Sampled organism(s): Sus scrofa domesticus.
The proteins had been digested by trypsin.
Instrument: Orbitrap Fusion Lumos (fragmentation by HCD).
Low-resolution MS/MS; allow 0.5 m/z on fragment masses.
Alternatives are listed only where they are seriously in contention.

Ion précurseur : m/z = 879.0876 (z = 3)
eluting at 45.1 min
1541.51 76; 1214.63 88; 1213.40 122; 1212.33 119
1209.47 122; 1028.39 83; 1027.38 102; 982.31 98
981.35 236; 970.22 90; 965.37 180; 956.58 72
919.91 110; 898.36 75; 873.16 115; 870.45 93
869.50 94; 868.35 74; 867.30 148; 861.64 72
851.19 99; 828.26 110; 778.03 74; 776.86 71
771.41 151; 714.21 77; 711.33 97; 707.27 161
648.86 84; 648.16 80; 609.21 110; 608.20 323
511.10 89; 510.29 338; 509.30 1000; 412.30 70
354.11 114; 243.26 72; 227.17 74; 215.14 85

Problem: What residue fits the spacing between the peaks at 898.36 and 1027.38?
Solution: Observed 129.02, residue mass 129.04, matched to glutamate (E).

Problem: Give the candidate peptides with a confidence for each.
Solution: IESSSSHVAEGQTLDLNC(cam)VVPGQAH
Estimated confidence: very high
Also possible: n/a

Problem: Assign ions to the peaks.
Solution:
215.14 a2
227.17 y2
354.11 y7++
509.30 y5
510.29 y5 13C
608.20 y6
609.21 y6 13C
648.16 b13-H2O++
707.27 y7
711.33 y20+++
714.21 b14++
771.41 b15++
776.86 y14++
828.26 b16++
867.30 y8
868.35 y8 13C
869.50 y16++
873.16 precursor-H2O+++
898.36 b9
965.37 b18++
981.35 y9
982.31 y9 13C
1027.38 b10
1028.39 b10 13C
1209.47 y11
1212.33 b12
1541.51 b15

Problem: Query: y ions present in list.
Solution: y2, y5, y6, y7, y8, y9, y11, y14, y16 and y20.

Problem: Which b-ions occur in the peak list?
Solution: b9, b10, b12, b14, b15, b16 and b18.